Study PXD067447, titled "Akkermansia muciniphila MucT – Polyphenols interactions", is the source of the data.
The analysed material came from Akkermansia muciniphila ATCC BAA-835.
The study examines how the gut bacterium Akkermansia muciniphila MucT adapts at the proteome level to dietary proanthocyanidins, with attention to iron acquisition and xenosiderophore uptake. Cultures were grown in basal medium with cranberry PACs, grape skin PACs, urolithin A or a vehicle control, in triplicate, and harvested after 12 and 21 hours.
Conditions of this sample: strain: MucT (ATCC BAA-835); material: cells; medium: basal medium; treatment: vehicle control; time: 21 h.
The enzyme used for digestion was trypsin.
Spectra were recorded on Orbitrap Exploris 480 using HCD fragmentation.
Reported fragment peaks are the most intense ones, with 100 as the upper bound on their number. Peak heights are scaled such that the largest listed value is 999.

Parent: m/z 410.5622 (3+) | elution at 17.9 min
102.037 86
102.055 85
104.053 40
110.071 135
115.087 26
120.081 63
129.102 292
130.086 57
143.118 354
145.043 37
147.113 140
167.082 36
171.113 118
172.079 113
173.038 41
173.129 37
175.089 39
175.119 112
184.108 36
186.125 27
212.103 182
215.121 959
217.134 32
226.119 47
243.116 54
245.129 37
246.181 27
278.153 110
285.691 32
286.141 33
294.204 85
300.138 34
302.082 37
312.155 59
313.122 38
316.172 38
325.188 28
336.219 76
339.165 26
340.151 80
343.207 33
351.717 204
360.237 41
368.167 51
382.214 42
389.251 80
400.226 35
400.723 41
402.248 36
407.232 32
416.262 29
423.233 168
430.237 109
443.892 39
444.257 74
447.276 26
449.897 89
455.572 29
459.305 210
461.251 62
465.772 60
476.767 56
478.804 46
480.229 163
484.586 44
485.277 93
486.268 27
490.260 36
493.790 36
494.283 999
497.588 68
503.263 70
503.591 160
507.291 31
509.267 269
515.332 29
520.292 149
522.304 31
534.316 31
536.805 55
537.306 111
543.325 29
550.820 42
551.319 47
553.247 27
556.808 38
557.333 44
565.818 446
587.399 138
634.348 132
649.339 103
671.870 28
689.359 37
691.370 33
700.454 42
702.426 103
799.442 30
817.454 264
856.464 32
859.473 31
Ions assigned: 102.037: a1, 129.102: y1-H2O, 130.086: y1-NH3, 147.113: y1, 215.121: a2, 243.116: b2, 246.181: y2, 285.691: y5-NH3 2+, 286.141: internal GID, 294.204: y5 2+, 300.138: b3, 343.207: y6-NH3 2+, 351.717: y6 2+, 400.226: y7-H2O 2+, 459.305: y4, 465.772: y8 2+, 485.277: y9-H2O 2+, 494.283: y9 2+, 550.820: y10 2+, 551.319: y10 2+ isotope, 587.399: y5, 702.426: y6, 799.442: y7-H2O, 817.454: y7
Rank 1: [+26.0157]-CIGIDDKGRVK
Confidence: fairly high
Mods: an acetaldehyde adduct on the N-terminus
Mass error: +4.0 ppm
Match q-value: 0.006
Source protein: Polyribonucleotide nucleotidyltransferase (pnp, B2UNA9)
Precursor neutral mass: 1228.665 Da
Order not fixed by the main ion series: G8-R9